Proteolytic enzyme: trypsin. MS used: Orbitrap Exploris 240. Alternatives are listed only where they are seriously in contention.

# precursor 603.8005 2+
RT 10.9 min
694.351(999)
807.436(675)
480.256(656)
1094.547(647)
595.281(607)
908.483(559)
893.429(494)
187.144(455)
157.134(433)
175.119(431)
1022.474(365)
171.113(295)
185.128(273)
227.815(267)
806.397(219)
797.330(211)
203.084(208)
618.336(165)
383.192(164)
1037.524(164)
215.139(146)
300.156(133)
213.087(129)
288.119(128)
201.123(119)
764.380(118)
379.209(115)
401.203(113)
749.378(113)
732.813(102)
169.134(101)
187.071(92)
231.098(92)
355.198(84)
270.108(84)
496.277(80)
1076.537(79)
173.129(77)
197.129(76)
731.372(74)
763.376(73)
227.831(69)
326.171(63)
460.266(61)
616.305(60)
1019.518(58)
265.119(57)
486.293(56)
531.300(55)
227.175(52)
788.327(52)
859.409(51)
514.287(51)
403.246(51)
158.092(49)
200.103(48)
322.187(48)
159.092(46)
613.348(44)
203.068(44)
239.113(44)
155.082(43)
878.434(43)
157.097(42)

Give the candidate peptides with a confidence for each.
ALESGMSAWVR
How sure: 0.99

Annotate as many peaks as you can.
157.134 -> a2+ | 158.092 -> y1-NH3+ | 159.092 -> imm(W) | 175.119 -> y1+ | 185.128 -> b2+ | 383.192 -> b4-H2O+ | 401.203 -> b4+ | 460.266 -> y3+ | 531.300 -> y4+ | 595.281 -> p-NH3++ | 618.336 -> y5+ | 731.372 -> y6-H2O+ | 749.378 -> y6+ | 806.397 -> y7+ | 893.429 -> y8+ | 1022.474 -> y9+

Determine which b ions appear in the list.
b2 and b4.

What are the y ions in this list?
y1, y3, y4, y5, y6, y7, y8 and y9.

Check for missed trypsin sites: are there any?
No site was missed.